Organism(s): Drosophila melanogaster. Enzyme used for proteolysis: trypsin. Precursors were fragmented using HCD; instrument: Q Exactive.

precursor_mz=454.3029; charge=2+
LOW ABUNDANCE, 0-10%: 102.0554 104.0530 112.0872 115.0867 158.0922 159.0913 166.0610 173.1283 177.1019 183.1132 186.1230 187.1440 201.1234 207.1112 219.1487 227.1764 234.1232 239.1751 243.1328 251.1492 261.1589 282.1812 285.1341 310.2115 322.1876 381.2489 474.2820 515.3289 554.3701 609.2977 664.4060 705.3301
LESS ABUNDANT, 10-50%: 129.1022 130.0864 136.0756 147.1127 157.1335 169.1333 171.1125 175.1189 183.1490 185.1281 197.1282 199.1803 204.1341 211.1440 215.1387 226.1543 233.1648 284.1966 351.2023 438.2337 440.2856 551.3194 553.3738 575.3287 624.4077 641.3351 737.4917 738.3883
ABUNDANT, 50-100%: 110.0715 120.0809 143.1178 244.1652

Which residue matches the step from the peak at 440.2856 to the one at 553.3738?
With a residue mass of 113.0841, leucine or isoleucine (L/I) matches the gap of 113.0882.

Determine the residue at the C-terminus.
K, lysine.

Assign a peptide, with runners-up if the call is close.
GLLALPVPK (prob. 99%)

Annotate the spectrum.
244.17,y2
143.12,a2
129.10,y1-18
440.29,y4
171.11,b2
147.11,y1
624.41,y6
130.09,y1-17
553.37,y5
737.49,y7
284.20,b3
226.15,y2-18
282.18,int(ALP)
310.21,int(LPV)
381.25,int(ALPV)

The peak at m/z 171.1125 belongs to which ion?
The peak at m/z 171.1125 belongs to b2, i.e. the first 2 residues (GL), charge 1+.

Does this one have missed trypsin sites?
It has none.

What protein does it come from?
Gamma-tubulin complex component (Grip128, Q9VXU8), residues 355 to 363.

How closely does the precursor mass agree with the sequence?
Theoretical m/z 454.3024; mass error +1.1 ppm.